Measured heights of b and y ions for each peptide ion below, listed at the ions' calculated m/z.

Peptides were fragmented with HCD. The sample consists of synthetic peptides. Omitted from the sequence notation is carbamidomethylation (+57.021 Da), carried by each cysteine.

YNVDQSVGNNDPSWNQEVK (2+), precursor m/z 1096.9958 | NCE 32
	147.113  14 = y1
	246.181  7 = y2
	278.114  79 = b2
	375.224  6 = y3
	377.182  15 = b3
	492.209  7 = b4
	503.282  5 = y4
	617.325  31 = y5
	620.267  9 = b5
	707.299  8 = b6
	803.405  16 = y6
	987.489  100 = y8
	1102.516  7 = y9
	1216.559  17 = y10
	1387.624  38 = y12
	1486.692  5 = y13
	1573.724  18 = y14

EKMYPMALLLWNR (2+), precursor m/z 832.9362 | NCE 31
	175.119  9 = y1
	258.145  13 = b2
	389.185  29 = b3
	475.241  6 = y3
	552.249  19 = b4
	588.325  5 = y4
	638.847  5 = y10^2
	701.409  8 = y5
	814.493  6 = y6
	885.531  4 = y7
	1016.571  8 = y8
	1113.624  100 = y9
	1276.687  21 = y10
	1407.728  15 = y11

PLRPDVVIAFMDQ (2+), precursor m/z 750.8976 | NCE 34
	147.076  100 = y1
	211.144  35 = b2
	262.103  44 = y2
	389.235  13 = b7^2
	445.777  18 = b8^2
	579.325  17 = b5
	678.393  19 = b6
	777.462  38 = b7
	890.546  20 = b8
	961.583  48 = b9
	1108.651  23 = b10
	1239.692  28 = b11
	1354.719  18 = b12

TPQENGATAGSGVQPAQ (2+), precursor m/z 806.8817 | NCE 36
	147.076  73 = y1
	199.108  3 = b2
	218.114  57 = y2
	315.166  100 = y3
	327.166  3 = b3
	443.225  3 = y4
	456.209  7 = b4
	570.252  7 = b5
	627.273  5 = b6
	698.310  6 = b7
	799.358  5 = b8
	870.395  4 = b9
	1071.470  5 = b12
	1170.539  4 = b13

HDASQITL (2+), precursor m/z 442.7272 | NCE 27
	132.102  40 = y1
	233.150  78 = y2
	253.093  10 = b2
	270.114  6 = b5^2
	324.130  6 = b3
	326.656  6 = b6^2
	377.180  59 = b7^2
	411.162  8 = b4
	539.221  95 = b5
	652.305  100 = b6
	753.353  20 = b7

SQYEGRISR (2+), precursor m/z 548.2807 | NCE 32
	175.119  43 = y1
	216.098  100 = b2
	262.151  11 = y2
	294.682  46 = y5^2
	359.204  2 = y6^2
	375.235  16 = y3
	379.161  13 = b3
	440.735  17 = y7^2
	504.765  10 = y8^2
	508.204  3 = b4
	588.358  9 = y5
	717.400  8 = y6
	721.326  10 = b6
	834.410  5 = b7
	880.464  16 = y7
	921.442  21 = b8

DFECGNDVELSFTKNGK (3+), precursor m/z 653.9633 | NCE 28
	147.113  2 = y1
	204.134  4 = y2
	263.103  45 = b2
	318.177  8 = y3
	347.698  2 = y6^2
	391.214  4 = y7^2
	392.145  13 = b3
	446.272  5 = y4
	447.756  4 = y8^2
	512.277  6 = y9^2
	547.320  9 = y5
	552.176  2 = b4
	561.811  7 = y10^2
	619.325  9 = y11^2
	676.346  8 = y12^2
	694.388  9 = y6
	704.857  70 = y13^2
	781.420  21 = y7
	784.872  100 = y14^2
	838.267  2 = b7
	849.394  76 = y15^2
	894.504  14 = y8
	1023.547  17 = y9
	1066.378  1 = b9
	1122.615  6 = y10
	1237.642  3 = y11
	1351.685  1 = y12
	1408.707  2 = y13

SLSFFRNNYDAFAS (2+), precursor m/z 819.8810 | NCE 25
	106.050  4 = y1
	177.087  28 = y2
	201.123  19 = b2
	288.155  9 = b3
	324.155  19 = y3
	395.193  5 = y4
	435.224  2 = b4
	483.743  2 = b8^2
	510.219  3 = y5
	565.275  8 = b9^2
	582.292  2 = b5
	622.788  65 = b10^2
	658.307  100 = b11^2
	673.283  1 = y6
	676.307  1 = y11^2
	719.823  1 = y12^2
	731.841  32 = b12^2
	738.393  7 = b6
	767.360  15 = b13^2
	852.436  3 = b7
	966.479  10 = b8
	1057.470  4 = y9
	1129.542  17 = b9
	1204.538  5 = y10
	1244.569  25 = b10
	1315.607  84 = b11
	1351.607  3 = y11
	1438.639  6 = y12
	1462.675  22 = b12
	1533.712  1 = b13

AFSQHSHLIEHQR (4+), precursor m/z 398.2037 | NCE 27
	175.119  7 = y1
	219.113  13 = b2
	220.622  8 = y3^2
	285.143  3 = y4^2
	303.178  12 = y2
	306.145  1 = b3
	311.507  1 = y7^3
	340.518  3 = y8^3
	341.685  10 = y5^2
	386.204  22 = y9^3
	428.890  3 = y10^3
	440.236  37 = y3
	457.901  100 = y11^3
	466.757  14 = y7^2
	506.924  36 = y12^3
	510.273  29 = y8^2
	569.279  58 = y4
	578.802  60 = y9^2
	642.831  3 = y10^2
	682.363  41 = y5
	686.347  19 = y11^2
	795.447  15 = y6
	932.506  8 = y7
	1019.538  5 = y8

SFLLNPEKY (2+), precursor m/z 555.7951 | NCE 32
	182.081  27 = y1
	235.108  100 = b2
	310.176  41 = y2
	348.192  91 = b3
	439.219  5 = y3
	461.276  6 = b4
	536.271  83 = y4
	575.319  3 = b5
	650.314  42 = y5
	763.398  48 = y6
	876.483  63 = y7
	929.509  2 = b8

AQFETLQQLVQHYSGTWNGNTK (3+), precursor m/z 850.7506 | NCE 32
	147.113  32 = y1
	200.103  100 = b2
	248.160  13 = y2
	347.171  13 = b3
	419.225  13 = y4
	533.268  14 = y5
	632.789  7 = y11^2
	719.347  11 = y6
	746.352  7 = y13^2
	802.894  9 = y14^2
	820.395  7 = y7
	866.924  6 = y15^2
	877.416  16 = y8
	930.953  9 = y16^2
	964.448  29 = y9
	1038.019  15 = y18^2
	1127.512  26 = y10
	1176.074  22 = y20^2
	1264.571  22 = y11
	1392.629  12 = y12
	1491.698  14 = y13
	1604.782  9 = y14

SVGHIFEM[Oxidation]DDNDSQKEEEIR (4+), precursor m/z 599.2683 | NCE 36
	175.119  38 = y1
	187.108  27 = b2
	244.129  2 = b3
	288.203  90 = y2
	311.166  1 = y7^3
	340.177  2 = y8^3
	381.188  42 = b4
	385.695  4 = b7^2
	402.217  14 = y6^2
	417.246  30 = y3
	494.272  27 = b5
	509.762  26 = y8^2
	546.288  57 = y4
	567.275  15 = y9^2
	624.297  32 = y10^2
	641.341  20 = b6
	675.331  100 = y5
	681.810  26 = y11^2
	736.655  2 = y18^3
	739.324  31 = y12^2
	770.383  20 = b7
	803.426  58 = y6
	812.841  8 = y13^2
	877.363  3 = y14^2
	917.419  2 = b8
	924.889  2 = b16^2
	931.484  14 = y7
	950.897  6 = y15^2
	1007.439  2 = y16^2
	1018.516  25 = y8
	1133.543  9 = y9
	1247.586  6 = y10
	1362.613  3 = y11
	1477.640  3 = y12

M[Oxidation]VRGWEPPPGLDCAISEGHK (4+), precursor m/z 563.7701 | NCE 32
	147.113  8 = y1
	279.138  4 = y5^2
	284.172  5 = y2
	323.660  7 = b5^2
	335.680  4 = y6^2
	341.193  13 = y3
	371.198  2 = y7^2
	388.181  17 = b6^2
	403.212  2 = b3
	436.708  21 = b7^2
	451.213  5 = y8^2
	460.234  2 = b4
	460.891  10 = y13^3
	470.236  7 = y4
	485.234  3 = b8^2
	493.242  20 = y14^3
	508.727  2 = y9^2
	557.268  51 = y5
	593.780  3 = y11^2
	642.306  81 = y12^2
	646.313  40 = b5
	670.352  23 = y6
	690.832  79 = y13^2
	739.359  35 = y14^2
	741.389  12 = y7
	775.356  100 = b6
	872.408  6 = b7
	901.420  11 = y8
	1016.447  9 = y9
	1186.552  6 = y11
	1283.605  7 = y12